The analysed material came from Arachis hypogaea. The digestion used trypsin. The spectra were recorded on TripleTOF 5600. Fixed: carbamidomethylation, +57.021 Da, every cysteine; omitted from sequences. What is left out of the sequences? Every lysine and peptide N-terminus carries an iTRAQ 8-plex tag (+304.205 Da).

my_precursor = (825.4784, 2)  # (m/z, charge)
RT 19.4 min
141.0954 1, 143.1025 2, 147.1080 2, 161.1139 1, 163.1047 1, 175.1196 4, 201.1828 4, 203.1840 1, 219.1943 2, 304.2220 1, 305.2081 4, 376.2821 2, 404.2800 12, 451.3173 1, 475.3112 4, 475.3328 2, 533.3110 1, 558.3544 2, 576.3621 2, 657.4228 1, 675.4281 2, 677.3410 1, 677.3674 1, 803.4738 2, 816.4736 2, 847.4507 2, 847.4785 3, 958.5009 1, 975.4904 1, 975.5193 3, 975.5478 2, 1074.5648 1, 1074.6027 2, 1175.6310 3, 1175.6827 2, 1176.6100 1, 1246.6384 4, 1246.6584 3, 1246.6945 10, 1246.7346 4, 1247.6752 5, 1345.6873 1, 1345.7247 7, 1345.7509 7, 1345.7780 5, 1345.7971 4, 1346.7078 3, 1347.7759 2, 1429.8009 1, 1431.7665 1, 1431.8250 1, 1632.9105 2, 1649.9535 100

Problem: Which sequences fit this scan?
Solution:
1. VATVQGLSGTGSLR | 0.99

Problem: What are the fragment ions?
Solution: b1 (404.2800), b12-NH3 (1345.7247), b2 (475.3112), y1 (175.1196), y12 (1175.6310), y13 (1246.6584), y10 (975.5193), a1 (376.2821), y11 (1074.6027), y9 (847.4507), parent-H2O++ (816.4736), b3-H2O (558.3544), b4 (675.4281), b3 (576.3621), b4-H2O (657.4228), y7 (677.3674), y5 (533.3110), y10-NH3 (958.5009)

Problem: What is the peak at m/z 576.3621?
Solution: m/z 576.3621 is labelled b3, which refers to the first 3 residues (VAT), charge 1+.